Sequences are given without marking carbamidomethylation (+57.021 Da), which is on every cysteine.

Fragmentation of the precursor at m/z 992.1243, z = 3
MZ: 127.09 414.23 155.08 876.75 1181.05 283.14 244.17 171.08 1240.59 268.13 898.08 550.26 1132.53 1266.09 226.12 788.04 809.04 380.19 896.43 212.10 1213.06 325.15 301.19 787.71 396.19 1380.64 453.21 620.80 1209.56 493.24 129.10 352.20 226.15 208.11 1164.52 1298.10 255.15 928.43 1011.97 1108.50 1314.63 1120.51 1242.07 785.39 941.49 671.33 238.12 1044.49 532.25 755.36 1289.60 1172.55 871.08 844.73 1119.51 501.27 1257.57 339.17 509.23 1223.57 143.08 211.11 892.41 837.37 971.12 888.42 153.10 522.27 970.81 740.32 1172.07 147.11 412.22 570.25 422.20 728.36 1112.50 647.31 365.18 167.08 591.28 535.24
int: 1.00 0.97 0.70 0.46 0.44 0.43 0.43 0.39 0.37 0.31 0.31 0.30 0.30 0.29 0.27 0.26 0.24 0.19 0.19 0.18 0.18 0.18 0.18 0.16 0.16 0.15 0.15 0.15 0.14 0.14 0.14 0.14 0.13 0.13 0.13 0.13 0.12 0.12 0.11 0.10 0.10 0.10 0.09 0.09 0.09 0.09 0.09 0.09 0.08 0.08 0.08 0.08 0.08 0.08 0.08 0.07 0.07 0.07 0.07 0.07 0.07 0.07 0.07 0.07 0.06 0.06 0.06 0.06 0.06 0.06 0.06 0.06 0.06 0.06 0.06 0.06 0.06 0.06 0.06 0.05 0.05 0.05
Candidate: GPAGPP(+15.99)GPP(+15.99)GASGSP(+15.99)GLQGM(+15.99)P(+15.99)GERGGP(+15.99)GSP(+15.99)GPK (moderate, 75%)
Fragment assignments:
* 127.09 = a2
* 129.10 = y1-H2O
* 143.08 = int P(+15.99)G-CO
* 147.11 = y1
* 155.08 = b2
* 171.08 = int P(+15.99)G
* 208.11 = b3-H2O
* 211.11 = int PP(+15.99)
* 226.12 = b3
* 226.15 = y2-H2O
* 244.17 = y2
* 255.15 = a4
* 268.13 = int GPP(+15.99)
* 283.14 = b4
* 301.19 = y3
* 325.15 = int GPP(+15.99)G
* 339.17 = int AGPP(+15.99)
* 352.20 = a5
* 365.18 = int PP(+15.99)GP
* 380.19 = b5
* 412.22 = int P(+15.99)GLQ
* 414.23 = y4
* 493.24 = b6
* 501.27 = y5
* 522.27 = a7
* 532.25 = b7-H2O
* 550.26 = b7
* 620.80 = y13++
* 647.31 = b8
* 671.33 = y7
* 728.36 = y8
* 785.39 = y9
* 888.42 = b11
* 896.43 = y19-CH4SO++
* 928.43 = y19++
* 941.49 = y10
* 1119.51 = b14
* 1120.51 = b14 isotope
* 1132.53 = y25-CH4SO++
* 1164.52 = y25++
* 1181.05 = y26-CH4SO++
* 1213.06 = y26++
* 1223.57 = y13-NH3
* 1240.59 = y13
* 1266.09 = y28-CH4SO++
* 1298.10 = y28++
* 1380.64 = y15-CH4SO

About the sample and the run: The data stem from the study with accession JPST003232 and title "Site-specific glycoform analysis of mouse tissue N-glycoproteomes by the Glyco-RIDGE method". Organism: Mus musculus. Sample conditions: material: stomach. The proteins underwent trypsin digestion. These spectra were measured on LTQ Orbitrap Velos.